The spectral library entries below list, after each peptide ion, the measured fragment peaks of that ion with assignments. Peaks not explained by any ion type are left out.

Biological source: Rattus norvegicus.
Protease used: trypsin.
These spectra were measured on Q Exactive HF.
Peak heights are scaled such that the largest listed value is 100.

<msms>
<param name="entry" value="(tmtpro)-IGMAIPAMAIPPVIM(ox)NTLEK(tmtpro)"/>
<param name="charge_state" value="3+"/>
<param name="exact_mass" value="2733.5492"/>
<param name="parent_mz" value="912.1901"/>
<mz_values>141.102 169.097 197.128 294.181 300.138 305.214 371.175 390.304 407.265 418.299 451.320 475.320 554.301 578.364 580.363 606.361 649.403 668.344 677.398 693.447 762.487 790.481 794.494 887.534 908.537 958.572 991.575 1055.573 1089.613 1104.659 1160.649 1168.659 1273.734 1300.780 1364.779 1397.833 1443.814 1461.831</mz_values>
<intensity_values>4 11 2 5 10 2 10 1 5 5 9 2 2 1 7 7 2 1 42 6 6 100 5 8 7 22 6 4 8 4 16 4 8 1 6 48 7 70</intensity_values>
<ion>"internal PA-28" "internal PA" "internal PV" "internal PPV" "internal PAM" "intact tag" "internal PAMA" "a1" "internal IPPV" "b1" "y1" "b2" "internal PPVIM(ox)" "a3" "y2" "b3" "a4" "internal PPVIM(ox)N" "b4" "y3" "a5" "b5" "y4" "b6" "y5" "b7" "y6-64" "y6" "b8" "y7-64" "b9" "y7" "b10" "y9-64" "y9" "y10-64" "y10-18" "y10"</ion>
</msms>
P(correct): 99%

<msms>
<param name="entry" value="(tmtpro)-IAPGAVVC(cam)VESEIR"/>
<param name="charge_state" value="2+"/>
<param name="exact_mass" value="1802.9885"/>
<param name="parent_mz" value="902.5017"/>
<mz_values>175.119 226.118 288.203 305.214 325.187 390.303 418.298 424.255 461.341 489.335 504.277 633.320 643.409 714.446 732.389 813.515 892.419 893.494 912.583 991.487 1072.615 1090.556 1161.593 1171.683 1218.614 1298.641 1300.725 1315.667 1368.695 1369.676 1386.704 1516.800 1803.994</mz_values>
<intensity_values>6 1 8 8 1 12 30 1 2 22 7 1 1 5 2 6 4 2 4 4 2 4 2 1 5 2 2 50 2 2 37 1 100</intensity_values>
<ion>"y1" "internal APG" "y2" "intact tag" "internal PGAV" "a1" "b1" "internal PGAVV" "a2" "b2" "y4" "y5" "b4" "b5" "y6" "b6" "y7" "parent-18^2" "b7" "y8" "b8" "y9" "y10" "b9" "y11" "y12-17" "b10" "y12" "y13-18" "y13-17" "y13" "b12" "parent"</ion>
</msms>
P(correct): 99%

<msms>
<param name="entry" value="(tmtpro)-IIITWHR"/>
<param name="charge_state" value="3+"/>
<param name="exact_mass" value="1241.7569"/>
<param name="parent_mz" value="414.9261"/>
<mz_values>110.071 112.087 156.592 157.108 158.092 159.092 175.119 241.119 249.632 294.167 295.151 305.214 312.178 324.145 390.303 418.298 425.193 481.230 498.257 503.387 531.382 581.294 582.276 599.304 616.471 644.466 694.378 695.361 712.388 727.504 745.514 807.459 825.472</mz_values>
<intensity_values>16 2 1 1 3 13 28 3 2 2 12 16 18 4 25 100 4 4 29 6 63 2 5 65 1 9 3 2 22 2 2 1 4</intensity_values>
<ion>"Imm-H" "Imm-R-17" "y2^2" "y1-18" "y1-17" "Imm-W" "y1" "y3-17^2" "y3^2" "y2-18" "y2-17" "intact tag" "y2" "internal WH" "a1" "b1" "internal TWH" "y3-17" "y3" "a2" "b2" "y4-18" "y4-17" "y4" "a3" "b3" "y5-18" "y5-17" "y5" "b4-18" "b4" "y6-18" "y6"</ion>
</msms>
P(correct): 99%